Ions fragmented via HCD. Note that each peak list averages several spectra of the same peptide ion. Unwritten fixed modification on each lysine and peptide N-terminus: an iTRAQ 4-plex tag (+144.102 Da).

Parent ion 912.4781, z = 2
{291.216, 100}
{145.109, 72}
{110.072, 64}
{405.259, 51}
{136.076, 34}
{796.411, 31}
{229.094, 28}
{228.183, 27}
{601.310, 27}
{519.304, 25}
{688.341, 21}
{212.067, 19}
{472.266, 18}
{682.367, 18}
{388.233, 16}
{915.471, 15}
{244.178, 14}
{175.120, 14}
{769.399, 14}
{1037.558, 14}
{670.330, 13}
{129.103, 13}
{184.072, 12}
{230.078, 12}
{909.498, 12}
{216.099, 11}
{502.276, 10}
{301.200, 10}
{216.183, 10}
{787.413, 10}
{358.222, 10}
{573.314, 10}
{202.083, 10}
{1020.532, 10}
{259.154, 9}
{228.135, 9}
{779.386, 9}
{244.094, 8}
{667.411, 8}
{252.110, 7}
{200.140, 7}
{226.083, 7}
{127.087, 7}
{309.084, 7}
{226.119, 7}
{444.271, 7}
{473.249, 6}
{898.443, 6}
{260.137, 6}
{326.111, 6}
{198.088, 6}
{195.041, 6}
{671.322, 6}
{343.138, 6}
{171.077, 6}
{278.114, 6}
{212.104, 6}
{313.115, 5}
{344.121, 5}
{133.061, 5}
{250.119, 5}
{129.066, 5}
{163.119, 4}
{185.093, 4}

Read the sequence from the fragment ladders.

The neutral mass of the precursor (m/z 912.4781, 2+) is 1822.942 Da.

From the C-terminus, the y series, with water plus one proton (19.018) as its origin:
y1 291.216: +272.198 = K(+144.10)
y2 405.259: +114.043 = N
y3 519.304: +114.045 = N
y4 682.367: +163.063 = Y
y5 796.411: +114.044 = N
y6 909.498: +113.087 = L/I
y7 1037.558: +128.060 = Q
From: last y ion; to: whole peptide (MH+); difference: 786.39 = an unresolved gap

b series, N-terminal end first, starting from the mass of a proton (1.007):
b1 244.178: +243.171 = V with the terminal +144.10
b2 358.222: +114.044 = N
b3 472.266: +114.044 = N
b4 601.310: +129.044 = E
b5 688.341: +87.031 = S
b6 787.413: +99.072 = V
b7 915.471: +128.058 = Q

Peptide matched to the spectrum: VNNESVQINYNNK, computed mass 1822.942 Da. Telling L from I takes more than these masses.

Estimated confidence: 99%
Peak annotations:
mz,ion
291.216,y1
145.109,cleaved tag
405.259,y2
136.076,imm Y
796.411,y5
229.094,int(NN)
601.310,b4
519.304,y3
688.341,b5
472.266,b3
682.367,y4
388.233,y2-17
915.471,b7
244.178,b1
769.399,b6-18
1037.558,y7
670.330,b5-18
909.498,y6
216.099,int(NE-28)
502.276,y3-17
216.183,a1
787.413,b6
358.222,b2
573.314,a4
1020.532,y7-17
228.135,int(VQ)
779.386,y5-17
244.094,int(NE)
200.140,int(VQ-28)
226.083,int(NE-18)
444.271,a3
898.443,b7-17
671.322,b5-17
278.114,int(NY)
250.119,int(NY-28)